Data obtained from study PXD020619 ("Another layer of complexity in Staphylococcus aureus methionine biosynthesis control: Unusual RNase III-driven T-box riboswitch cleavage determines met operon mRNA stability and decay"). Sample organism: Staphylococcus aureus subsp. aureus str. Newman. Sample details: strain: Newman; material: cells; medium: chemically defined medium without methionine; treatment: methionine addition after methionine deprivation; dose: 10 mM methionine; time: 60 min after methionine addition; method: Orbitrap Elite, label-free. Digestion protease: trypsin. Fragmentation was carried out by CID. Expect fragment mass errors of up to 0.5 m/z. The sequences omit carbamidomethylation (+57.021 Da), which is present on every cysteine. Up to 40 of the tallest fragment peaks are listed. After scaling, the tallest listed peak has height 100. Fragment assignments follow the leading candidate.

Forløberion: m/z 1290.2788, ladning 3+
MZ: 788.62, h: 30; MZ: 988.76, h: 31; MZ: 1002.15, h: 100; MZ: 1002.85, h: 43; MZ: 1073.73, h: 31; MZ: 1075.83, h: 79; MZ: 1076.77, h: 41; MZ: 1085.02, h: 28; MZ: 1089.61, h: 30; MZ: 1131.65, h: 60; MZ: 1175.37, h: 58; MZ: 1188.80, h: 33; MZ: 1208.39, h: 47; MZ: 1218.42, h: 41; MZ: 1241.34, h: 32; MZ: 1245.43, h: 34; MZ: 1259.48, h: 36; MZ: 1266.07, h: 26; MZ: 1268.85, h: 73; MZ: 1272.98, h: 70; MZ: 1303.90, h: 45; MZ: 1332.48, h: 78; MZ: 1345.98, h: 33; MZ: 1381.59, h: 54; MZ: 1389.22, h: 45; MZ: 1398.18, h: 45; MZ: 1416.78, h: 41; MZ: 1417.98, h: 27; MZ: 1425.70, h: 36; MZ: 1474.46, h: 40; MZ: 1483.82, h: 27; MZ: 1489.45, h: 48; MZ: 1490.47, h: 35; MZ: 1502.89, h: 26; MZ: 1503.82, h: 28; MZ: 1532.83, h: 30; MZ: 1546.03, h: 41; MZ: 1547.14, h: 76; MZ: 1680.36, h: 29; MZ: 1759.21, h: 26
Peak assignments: y8 = 788.62 | y10 = 988.76 | y11 = 1075.83 | y11 13C = 1076.77 | y22++ = 1175.37 | y12 = 1188.80 | y13 = 1303.90 | y14 = 1416.78 | y26++ = 1425.70 | b12-H2O = 1502.89 | b12-NH3 = 1503.82 | y28++ = 1532.83 | y15 = 1546.03
Candidate: QNHMFFDVEKEDPN(deam)YTDVIELDLSTVEASLSGPK
Confidence: 60%
Runners-up: QNHMFFDVEKEDPNYTDVIELDLSTVEASLSGPK via the M+1 peak (10%)
The extra dalton could be deamidation or an isotope peak.
Neutral mass: 3867.815 Da